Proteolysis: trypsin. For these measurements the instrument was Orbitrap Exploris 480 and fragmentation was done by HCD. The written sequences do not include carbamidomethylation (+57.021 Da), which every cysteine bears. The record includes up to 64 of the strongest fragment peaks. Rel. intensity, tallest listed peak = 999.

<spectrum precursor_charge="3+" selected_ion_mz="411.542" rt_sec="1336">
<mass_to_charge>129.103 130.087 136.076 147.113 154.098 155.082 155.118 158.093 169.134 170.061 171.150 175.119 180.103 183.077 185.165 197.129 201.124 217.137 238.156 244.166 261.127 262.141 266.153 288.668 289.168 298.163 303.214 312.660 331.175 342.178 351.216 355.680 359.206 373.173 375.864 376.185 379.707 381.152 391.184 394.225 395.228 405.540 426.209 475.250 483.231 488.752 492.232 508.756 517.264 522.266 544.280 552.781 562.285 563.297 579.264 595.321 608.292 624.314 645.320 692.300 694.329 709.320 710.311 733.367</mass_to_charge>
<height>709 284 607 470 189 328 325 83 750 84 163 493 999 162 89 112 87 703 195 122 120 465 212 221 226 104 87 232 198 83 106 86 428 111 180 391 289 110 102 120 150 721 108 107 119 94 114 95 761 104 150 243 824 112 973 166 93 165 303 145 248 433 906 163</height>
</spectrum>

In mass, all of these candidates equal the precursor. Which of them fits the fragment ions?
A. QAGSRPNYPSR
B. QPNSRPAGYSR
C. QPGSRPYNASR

Which one? A, QAGSRPNYPSR.

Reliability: very strong, 99%
Labelled peaks: y(3) 2+ = 180.103 | y(9) 2+ = 517.264 | precursor-H2O 3+ = 405.540 | immonium Y = 136.076 | y(1) = 175.119 | y(3) = 359.206 | b(7)-NH3 = 694.329 | y(10) 2+ = 552.781 | y(6) = 733.367 | b(2)-NH3 = 183.077 | b(5)-NH3 = 483.231 | y(4) = 522.266 | y(9)-NH3 2+ = 508.756 | y(8) 2+ = 488.752 | y(3)-NH3 = 342.178 | y(1)-NH3 = 158.093